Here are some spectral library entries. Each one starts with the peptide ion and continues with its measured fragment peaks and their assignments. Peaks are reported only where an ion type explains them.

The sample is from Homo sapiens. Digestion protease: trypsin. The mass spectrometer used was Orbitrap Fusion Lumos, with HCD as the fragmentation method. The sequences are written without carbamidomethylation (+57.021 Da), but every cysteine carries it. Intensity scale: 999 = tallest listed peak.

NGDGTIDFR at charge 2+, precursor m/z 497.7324
120.0804 → 446 <F immonium>
144.0761 → 183 <a2>
172.0712 → 450 <b2>
175.1182 → 554 <y1>
322.1867 → 999 <y2>
437.2147 → 429 <y3>
550.2971 → 593 <y4>
651.3444 → 290 <y5>
708.3665 → 644 <y6>
823.3933 → 373 <y7>
880.4113 → 274 <y8>
Est. probability: 0.99